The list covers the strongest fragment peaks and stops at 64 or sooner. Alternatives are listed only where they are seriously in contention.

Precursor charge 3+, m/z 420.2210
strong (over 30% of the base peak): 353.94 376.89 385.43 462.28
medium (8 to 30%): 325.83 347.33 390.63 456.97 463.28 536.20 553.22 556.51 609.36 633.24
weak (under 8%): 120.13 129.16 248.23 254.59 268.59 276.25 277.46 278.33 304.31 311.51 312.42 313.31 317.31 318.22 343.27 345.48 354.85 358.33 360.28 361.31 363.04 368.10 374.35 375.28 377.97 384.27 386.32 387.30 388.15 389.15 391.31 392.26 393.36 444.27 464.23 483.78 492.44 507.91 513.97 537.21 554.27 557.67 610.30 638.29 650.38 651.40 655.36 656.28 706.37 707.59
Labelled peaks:
- y1-18, 129.16
- b2, 276.25
- b5^2+, 325.83
- y3, 347.33
- y6^2+, 353.94
- b6-18^2+ or b6-17^2+, 390.63
- y4-18, 444.27
- b7^2+, 456.97
- y4, 462.28
- y4 isotope, 463.28
- b4-17, 536.20
- b4-17 isotope, 537.21
- b4, 553.22
- b4 isotope, 554.27
- y9^2+, 556.51
- y5, 609.36
- y5 isotope, 610.30
- b5, 650.38
- b5 isotope, 651.40
- y6, 706.37
Candidate sequences: {"FKYNPFDVTK": "very strong"}
Mods: none
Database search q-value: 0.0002
Protein: Catalase (Cat, P17336)
Protein positions: 290-299
Protein's organism: Drosophila melanogaster
Neutral mass: 1257.641 Da

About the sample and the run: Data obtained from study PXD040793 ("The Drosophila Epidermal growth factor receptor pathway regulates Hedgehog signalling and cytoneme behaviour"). Source species: Drosophila melanogaster. Recorded for this sample: material: whole larvae; genotype: act-Gal4, Gal80ts > UAS-Ihog-RFP; treatment: RFP-Trap pull-down of Ihog-RFP; time: 18 h transgene expression; extract: RFP-Trap immunoprecipitate. Peptides were produced with trypsin as the protease. Spectra were acquired by CID fragmentation; the instrument was LTQ Orbitrap Velos. Fragments were measured at unit resolution, so match them within 0.5 m/z.